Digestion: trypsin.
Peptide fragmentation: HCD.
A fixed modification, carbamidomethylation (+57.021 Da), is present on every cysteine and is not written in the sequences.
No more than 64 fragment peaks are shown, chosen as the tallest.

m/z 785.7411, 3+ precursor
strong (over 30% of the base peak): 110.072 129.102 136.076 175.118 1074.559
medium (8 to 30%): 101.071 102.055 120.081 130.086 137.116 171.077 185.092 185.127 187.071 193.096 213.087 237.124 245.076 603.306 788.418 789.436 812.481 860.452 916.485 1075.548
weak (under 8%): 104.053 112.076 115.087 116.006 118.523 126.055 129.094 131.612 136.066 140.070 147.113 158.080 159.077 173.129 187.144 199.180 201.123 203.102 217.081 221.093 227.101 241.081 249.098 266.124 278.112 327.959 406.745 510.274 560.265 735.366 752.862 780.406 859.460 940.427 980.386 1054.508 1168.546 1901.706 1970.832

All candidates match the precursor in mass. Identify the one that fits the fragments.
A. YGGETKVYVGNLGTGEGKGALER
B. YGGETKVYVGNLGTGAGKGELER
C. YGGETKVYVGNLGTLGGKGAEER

B - YGGETKVYVGNLGTGAGKGELER. How many b and y ions does each candidate match? 10 for A, 12 for B and 9 for C.

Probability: 99%
Assignments: 102.055 is immonium E, 136.076 is immonium Y, 175.118 is y(1), 193.096 is a(2), 221.093 is b(2), 278.112 is b(3), 603.306 is y(5), 735.366 is b(7), 788.418 is y(7), 859.460 is y(8), 860.452 is y(17)^2+, 916.485 is y(9), 1054.508 is b(10), 1074.559 is y(11), 1168.546 is b(11)